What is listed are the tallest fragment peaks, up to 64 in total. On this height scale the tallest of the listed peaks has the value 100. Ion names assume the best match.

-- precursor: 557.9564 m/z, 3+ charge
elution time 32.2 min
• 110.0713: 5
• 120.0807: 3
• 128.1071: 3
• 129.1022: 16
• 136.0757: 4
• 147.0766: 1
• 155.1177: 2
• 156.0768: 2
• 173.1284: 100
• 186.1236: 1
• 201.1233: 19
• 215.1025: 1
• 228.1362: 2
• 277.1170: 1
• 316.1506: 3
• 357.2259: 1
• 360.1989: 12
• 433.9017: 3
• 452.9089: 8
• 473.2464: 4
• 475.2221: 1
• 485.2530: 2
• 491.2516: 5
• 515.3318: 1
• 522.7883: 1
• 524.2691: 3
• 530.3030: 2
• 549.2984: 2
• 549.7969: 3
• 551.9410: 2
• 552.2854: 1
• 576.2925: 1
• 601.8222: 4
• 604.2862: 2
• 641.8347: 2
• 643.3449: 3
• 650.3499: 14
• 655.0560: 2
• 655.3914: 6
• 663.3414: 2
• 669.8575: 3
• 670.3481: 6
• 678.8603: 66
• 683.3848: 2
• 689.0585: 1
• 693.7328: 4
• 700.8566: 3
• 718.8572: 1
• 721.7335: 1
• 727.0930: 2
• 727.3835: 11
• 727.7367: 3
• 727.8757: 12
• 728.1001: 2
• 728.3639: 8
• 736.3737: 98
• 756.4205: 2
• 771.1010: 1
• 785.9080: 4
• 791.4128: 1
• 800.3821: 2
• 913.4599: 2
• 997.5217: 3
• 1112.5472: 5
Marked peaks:
y2 +GA 147.0766
y4 +GR 360.1989
y5 +D 475.2221
y11^2 601.8222
y12^2 +P 650.3499
y13^2 +G 678.8603
y13^3 452.9089
y14^2 +D 736.3737
y14^3 491.2516
y15^2 +V 785.9080
b2 +TV 201.1233
b3 +D 316.1506
y7-NH3 800.3821
y8-NH3 913.4599
y10-H2O^2 549.2984
y10-NH3^2 549.7969
y12-NH3^2 641.8347
y13-H2O^2 669.8575
y13-NH3^2 670.3481
a2 173.1284
parent-NH3^3 552.2854
int. GK 186.1236
int. VD 215.1025
Match: TVDGPSGKLWRDGRGA
Chance of being right: 99%
Modified residues: none
Calculated monoisotopic mass: 1670.8489 Da
Precursor mass error: -0.9 ppm
Intensity explained: 73%
Bonds covered: 8 of 15
From protein: Glyceraldehyde-3-phosphate dehydrogenase (GAPDH, P04406)
Neutral mass: 1670.847 Da
Order not shown by the fragments: S6-R11, G13-R14, G15-A16

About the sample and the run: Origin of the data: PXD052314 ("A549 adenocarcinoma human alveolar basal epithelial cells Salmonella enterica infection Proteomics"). Organisms in this study: Escherichia coli and Homo sapiens. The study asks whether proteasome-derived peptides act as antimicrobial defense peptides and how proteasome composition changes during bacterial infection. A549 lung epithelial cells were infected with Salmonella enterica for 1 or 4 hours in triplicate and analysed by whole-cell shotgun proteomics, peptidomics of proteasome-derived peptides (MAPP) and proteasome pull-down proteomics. Note that the peptides were measured with no protease digestion. Data were collected with HCD fragmentation on Orbitrap Exploris 480.